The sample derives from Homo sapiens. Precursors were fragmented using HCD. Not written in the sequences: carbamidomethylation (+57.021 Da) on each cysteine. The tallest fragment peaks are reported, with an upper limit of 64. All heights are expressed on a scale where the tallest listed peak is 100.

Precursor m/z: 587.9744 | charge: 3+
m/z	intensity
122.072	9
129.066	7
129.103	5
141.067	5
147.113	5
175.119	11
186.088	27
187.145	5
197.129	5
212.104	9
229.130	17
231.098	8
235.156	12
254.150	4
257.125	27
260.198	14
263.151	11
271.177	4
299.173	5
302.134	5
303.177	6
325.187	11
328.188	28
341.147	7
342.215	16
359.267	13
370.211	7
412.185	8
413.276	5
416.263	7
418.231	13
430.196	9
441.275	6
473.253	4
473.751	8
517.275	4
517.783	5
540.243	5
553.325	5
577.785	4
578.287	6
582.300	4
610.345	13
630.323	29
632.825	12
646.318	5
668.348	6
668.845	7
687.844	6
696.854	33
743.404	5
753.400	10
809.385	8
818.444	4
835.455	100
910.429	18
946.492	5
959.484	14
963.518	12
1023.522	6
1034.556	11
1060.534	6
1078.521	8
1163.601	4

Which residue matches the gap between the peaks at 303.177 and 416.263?
A difference of 113.086 is observed; it matches leucine or isoleucine (L/I), residue mass 113.084.

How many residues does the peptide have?
Length: 18 residues.

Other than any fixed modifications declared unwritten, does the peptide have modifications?
No, none to report.

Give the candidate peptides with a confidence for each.
AGGALGATEAQPQGHLQR
Reliability: 0.99
Next best: -

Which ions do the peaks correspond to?
y1 = 175.119 | y2 = 303.177 | y3 = 416.263 | y4 = 553.325 | y5 = 610.345 | y7 = 835.455 | y7²⁺ = 418.231 | y8 = 963.518 | y9 = 1034.556 | y9²⁺ = 517.783 | y10 = 1163.601 | y10²⁺ = 582.300 | y11²⁺ = 632.825 | y12²⁺ = 668.348 | y13²⁺ = 696.854 | y14²⁺ = 753.400 | b2 = 129.066 | b3 = 186.088 | b4 = 257.125 | b5 = 370.211 | y8-NH3 = 946.492 | y8-NH3²⁺ = 473.751 | y13-H2O²⁺ = 687.844 | b11-NH3 = 910.429 | a4 = 229.130 | a5 = 342.215 | int TE = 231.098 | int GGAL = 299.173 | int ATE = 302.134 | int TEAQ = 430.196 | y12²⁺+i = 668.845

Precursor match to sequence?
The deviation from the calculated m/z of 587.9712 is +5.4 ppm.